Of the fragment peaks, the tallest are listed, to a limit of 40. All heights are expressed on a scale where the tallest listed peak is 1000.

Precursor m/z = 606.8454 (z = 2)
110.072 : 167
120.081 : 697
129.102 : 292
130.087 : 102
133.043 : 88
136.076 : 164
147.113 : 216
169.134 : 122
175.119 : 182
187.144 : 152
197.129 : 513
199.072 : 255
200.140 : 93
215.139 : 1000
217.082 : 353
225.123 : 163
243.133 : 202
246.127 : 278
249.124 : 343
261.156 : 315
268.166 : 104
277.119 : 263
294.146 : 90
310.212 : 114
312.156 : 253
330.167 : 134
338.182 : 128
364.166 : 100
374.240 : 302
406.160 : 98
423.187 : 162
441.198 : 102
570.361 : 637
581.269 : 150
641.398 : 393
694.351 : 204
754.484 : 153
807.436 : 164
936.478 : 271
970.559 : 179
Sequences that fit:
1. ELSEIAPVLNK (99%)
Mods: none | Calculated mass: 1211.6762 Da | Precursor error: +0.1 ppm | Intensity explained: 61% | Cleavages seen: 8 of 10 | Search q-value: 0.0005 | From protein: Prostamide/prostaglandin F synthase (LOC118276631, A0A9R0DFA3) | Protein positions: 52-62 | Species: Spodoptera frugiperda | Observed mass: 1211.676 Da | Stretches of unproven order: E1-L2, P7-V8
Marked peaks:
110.072 : 167 ?
120.081 : 697 ?
129.102 : 292 y1-H2O
130.087 : 102 y1-NH3
133.043 : 88 ?
136.076 : 164 ?
147.113 : 216 y1
169.134 : 122 int(PV-CO)
175.119 : 182 ?
187.144 : 152 ?
197.129 : 513 int(PV)
199.072 : 255 int(SE-H2O)
200.140 : 93 ?
215.139 : 1000 a2
217.082 : 353 int(SE)
225.123 : 163 b2-H2O
243.133 : 202 b2
246.127 : 278 ?
249.124 : 343 ?
261.156 : 315 y2
268.166 : 104 int(APV)
277.119 : 263 ?
294.146 : 90 ?
310.212 : 114 int(PVL)
312.156 : 253 b3-H2O
330.167 : 134 b3
338.182 : 128 ?
364.166 : 100 ?
374.240 : 302 y3
406.160 : 98 ?
423.187 : 162 ?
441.198 : 102 b4-H2O
570.361 : 637 y5
581.269 : 150 ?
641.398 : 393 y6
694.351 : 204 ?
754.484 : 153 y7
807.436 : 164 ?
936.478 : 271 ?
970.559 : 179 y9

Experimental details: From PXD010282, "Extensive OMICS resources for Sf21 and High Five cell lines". Organisms in this study: Spodoptera frugiperda and Trichoplusia ni. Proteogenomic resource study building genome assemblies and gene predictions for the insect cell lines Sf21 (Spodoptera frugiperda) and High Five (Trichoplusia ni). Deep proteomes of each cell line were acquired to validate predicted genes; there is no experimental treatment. Recorded for this sample: strain: Sf21; material: cells; extract: tryptic peptides, high pH reversed-phase prefractionated; method: MaxQuant Andromeda peak list, HCD FTMS. The peptides result from digestion with trypsin. Where isotope peaks gave a fragment's charge, it was converted to its singly charged m/z.